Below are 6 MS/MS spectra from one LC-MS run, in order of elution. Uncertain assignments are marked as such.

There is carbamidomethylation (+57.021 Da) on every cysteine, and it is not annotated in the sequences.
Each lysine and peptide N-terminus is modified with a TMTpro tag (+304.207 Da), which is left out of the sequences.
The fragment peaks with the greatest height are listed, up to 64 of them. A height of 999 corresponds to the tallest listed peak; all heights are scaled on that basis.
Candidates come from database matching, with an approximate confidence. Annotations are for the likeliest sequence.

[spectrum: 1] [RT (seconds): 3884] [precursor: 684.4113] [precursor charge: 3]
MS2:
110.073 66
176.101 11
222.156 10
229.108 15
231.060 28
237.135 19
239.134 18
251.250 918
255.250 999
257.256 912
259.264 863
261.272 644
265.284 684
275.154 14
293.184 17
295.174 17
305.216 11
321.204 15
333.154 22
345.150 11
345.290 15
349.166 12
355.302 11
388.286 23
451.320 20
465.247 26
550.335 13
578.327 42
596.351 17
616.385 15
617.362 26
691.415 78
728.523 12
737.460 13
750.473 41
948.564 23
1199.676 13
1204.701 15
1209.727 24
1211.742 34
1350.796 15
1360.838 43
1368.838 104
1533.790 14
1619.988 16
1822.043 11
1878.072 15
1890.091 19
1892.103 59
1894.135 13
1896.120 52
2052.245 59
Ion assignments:
- 451.320: y1 +K
- 1360.838: y6
- 737.460: y7 2+ +I
- 465.247: b1 +C
- 578.327: b2 +I
- 691.415: b3 +I
- 550.335: a2
- 110.073: immonium H
- 305.216: tag ion
Potential peptides: {"CIIPNHEKK": "probable"}
Mass error: -2.8 ppm
Backbone bonds with an ion: 4 of 8

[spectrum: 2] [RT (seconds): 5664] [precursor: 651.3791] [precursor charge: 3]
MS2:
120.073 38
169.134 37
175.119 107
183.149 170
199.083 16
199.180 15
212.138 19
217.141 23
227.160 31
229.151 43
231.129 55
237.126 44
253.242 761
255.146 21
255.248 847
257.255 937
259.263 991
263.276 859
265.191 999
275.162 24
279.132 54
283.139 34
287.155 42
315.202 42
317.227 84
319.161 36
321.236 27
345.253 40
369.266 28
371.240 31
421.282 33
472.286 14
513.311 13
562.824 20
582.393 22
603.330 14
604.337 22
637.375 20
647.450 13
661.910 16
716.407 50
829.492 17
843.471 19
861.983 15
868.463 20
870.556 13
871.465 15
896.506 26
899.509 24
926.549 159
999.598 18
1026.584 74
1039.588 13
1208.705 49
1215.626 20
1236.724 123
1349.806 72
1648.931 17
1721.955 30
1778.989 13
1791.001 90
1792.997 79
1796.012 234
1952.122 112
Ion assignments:
- 175.119: y1 +R
- 371.240: y3 +VP
- 472.286: y4 +T
- 603.330: y5 +M
- 716.407: y6 +I
- 829.492: y7 +I
- 926.549: y8 +P
- 1215.626: y10 +CE
- 369.266: b1 2+ +K
- 1026.584: b3 +CE
- 1236.724: b5 +PI
- 1349.806: b6 +I
- 255.146: y2-NH3
- 1952.122: precursor
Potential peptides: {"KCEPIIMTVPR": "probable"}
Mass error: -4.6 ppm
Backbone bonds with an ion: 8 of 10

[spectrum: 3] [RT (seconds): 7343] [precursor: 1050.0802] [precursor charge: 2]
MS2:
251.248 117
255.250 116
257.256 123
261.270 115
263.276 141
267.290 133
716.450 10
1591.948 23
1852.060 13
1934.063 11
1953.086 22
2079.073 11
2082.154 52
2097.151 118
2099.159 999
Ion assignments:
- 716.450: b4
- 2099.159: precursor
Potential peptides: {"LQGIVSWGSGCAQK": "possible"}

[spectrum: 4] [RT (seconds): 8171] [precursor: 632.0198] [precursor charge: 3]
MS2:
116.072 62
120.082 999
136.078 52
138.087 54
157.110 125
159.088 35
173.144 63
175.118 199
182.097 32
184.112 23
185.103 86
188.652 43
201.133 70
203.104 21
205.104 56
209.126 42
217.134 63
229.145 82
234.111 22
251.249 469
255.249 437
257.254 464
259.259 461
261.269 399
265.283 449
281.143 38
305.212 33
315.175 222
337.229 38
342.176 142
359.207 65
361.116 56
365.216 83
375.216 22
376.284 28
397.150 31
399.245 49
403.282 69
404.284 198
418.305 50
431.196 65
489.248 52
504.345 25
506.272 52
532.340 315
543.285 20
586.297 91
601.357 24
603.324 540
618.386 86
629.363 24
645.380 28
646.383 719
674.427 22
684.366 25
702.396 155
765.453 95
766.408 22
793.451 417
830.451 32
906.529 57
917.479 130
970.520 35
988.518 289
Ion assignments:
- 175.118: y1 +R
- 359.207: y3 +PS
- 506.272: y4 +F
- 603.324: y5 +P
- 702.396: y6 +V
- 830.451: y7 +Q
- 917.479: y8 +S
- 988.518: y9 +A
- 404.284: b1 +V
- 532.340: b2 +Q
- 646.383: b3 +N
- 793.451: b4 +F
- 906.529: b5 +L
- 157.110: y1-H2O
- 342.176: y3-NH3
- 489.248: y4-NH3
- 586.297: y5-NH3
- 970.520: y9-H2O
- 629.363: b3-NH3
- 376.284: a1
- 504.345: a2
- 618.386: a3
- 765.453: a4
- 120.082: immonium F
- 305.212: tag ion
Potential peptides: {"VQNFLASQVPFPSR": "confident"}
Mass error: -3.0 ppm
Backbone bonds with an ion: 12 of 13

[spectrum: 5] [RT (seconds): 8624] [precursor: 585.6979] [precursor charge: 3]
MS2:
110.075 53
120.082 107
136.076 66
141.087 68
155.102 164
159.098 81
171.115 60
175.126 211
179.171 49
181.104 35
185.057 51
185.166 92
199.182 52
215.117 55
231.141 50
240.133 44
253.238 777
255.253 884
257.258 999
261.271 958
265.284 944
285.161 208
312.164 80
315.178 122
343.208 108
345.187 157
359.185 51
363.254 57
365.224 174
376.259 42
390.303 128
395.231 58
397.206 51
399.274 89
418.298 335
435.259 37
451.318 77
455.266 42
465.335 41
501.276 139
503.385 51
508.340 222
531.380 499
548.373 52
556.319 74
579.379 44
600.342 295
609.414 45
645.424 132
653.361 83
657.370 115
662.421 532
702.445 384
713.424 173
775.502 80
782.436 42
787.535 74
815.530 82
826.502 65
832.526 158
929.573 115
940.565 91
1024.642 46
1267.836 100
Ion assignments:
- 501.276: y5
- 600.342: y6 +V
- 713.424: y7 +I
- 940.565: y9 +NI
- 418.298: b1 +L
- 531.380: b2 +I
- 645.424: b3 +N
- 702.445: b4 +G
- 815.530: b5 +I
- 929.573: b6 +N
- 215.117: y2-NH3
- 312.164: y3-NH3
- 1024.642: b7-H2O
- 390.303: a1
- 503.385: a2
- 787.535: a5
Potential peptides: {"LINGINIIVATPGR": "confident"}
Mass error: -1.2 ppm
Backbone bonds with an ion: 9 of 13
Probably mixed in: LLMLGLDNAGK (3+, m/z 585.02): y1 451.318, y2 508.340, y3 579.379, b3 662.421, b4 775.502, b5 832.526

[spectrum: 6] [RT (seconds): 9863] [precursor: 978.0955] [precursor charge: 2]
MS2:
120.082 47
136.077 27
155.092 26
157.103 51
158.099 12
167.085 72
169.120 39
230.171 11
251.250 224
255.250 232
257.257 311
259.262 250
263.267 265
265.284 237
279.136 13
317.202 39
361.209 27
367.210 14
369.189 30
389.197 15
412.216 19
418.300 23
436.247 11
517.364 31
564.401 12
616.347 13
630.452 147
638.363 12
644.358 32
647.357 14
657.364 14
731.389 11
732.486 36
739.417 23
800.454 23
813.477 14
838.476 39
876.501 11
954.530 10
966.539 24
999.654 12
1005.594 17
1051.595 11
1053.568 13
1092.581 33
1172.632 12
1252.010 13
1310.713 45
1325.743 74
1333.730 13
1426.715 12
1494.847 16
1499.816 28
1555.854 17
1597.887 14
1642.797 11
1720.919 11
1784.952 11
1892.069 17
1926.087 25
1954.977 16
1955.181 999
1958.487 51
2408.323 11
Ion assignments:
- 800.454: y4
- 1325.743: y9
- 418.300: b1 +I
- 517.364: b2 +V
- 630.452: b3 +I
- 1955.181: precursor
- 120.082: immonium F
- 136.077: immonium Y
Potential peptides: {"IVIPPFLAYGEK": "probable"}
Mass error: -1.2 ppm
Backbone bonds with an ion: 4 of 11

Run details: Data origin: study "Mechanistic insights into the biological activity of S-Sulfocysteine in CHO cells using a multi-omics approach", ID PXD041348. This one is from Cricetulus griseus. The sample: run type: fraction series; strain: CHO-K1 GS; material: cells; extract: tryptic peptides, high pH reversed-phase fraction; fraction: fraction 4. Digestion was done with trypsin. The instrument was timsTOF Pro.